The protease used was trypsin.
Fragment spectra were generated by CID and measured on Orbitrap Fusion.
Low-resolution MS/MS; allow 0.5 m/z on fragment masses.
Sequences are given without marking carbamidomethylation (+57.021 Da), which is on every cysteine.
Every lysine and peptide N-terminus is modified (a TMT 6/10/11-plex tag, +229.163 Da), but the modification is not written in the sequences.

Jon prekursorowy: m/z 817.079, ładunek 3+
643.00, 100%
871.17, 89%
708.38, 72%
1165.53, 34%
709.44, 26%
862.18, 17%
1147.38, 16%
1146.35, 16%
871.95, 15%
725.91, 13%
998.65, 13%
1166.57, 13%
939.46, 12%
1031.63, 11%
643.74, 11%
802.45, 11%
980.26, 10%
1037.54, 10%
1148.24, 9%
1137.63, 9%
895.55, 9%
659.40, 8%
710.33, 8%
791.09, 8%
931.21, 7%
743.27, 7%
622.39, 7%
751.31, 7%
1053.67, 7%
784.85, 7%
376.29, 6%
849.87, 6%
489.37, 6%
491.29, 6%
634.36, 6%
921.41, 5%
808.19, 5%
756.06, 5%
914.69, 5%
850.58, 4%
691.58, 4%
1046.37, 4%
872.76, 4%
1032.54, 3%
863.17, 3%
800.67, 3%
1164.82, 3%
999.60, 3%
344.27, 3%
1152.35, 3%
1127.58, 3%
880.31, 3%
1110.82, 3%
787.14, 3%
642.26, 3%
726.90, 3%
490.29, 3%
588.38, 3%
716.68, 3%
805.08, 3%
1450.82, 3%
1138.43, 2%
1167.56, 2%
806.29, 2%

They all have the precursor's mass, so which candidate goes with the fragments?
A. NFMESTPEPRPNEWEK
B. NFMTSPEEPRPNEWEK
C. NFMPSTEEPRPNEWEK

A fits best. The b and y ions that match come to 19 for A, 14 for B and 15 for C.

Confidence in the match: near certain
Annotation: b1+ at 344.27, y1+ at 376.29, b2+ at 491.29, b3+ at 622.39, y8++ at 643.00, y3+ at 691.58, b4+ at 751.31, y10++ at 756.06, y4-H2O+ at 802.45, y12++ at 849.87, b13-H2O++ at 871.17, y13++ at 914.69, b6-H2O+ at 921.41, b6+ at 939.46, y14++ at 980.26, y6+ at 1031.63, y6+ isotope at 1032.54, b15++ at 1037.54, y15++ at 1053.67, b8+ at 1165.53, b8+ isotope at 1166.57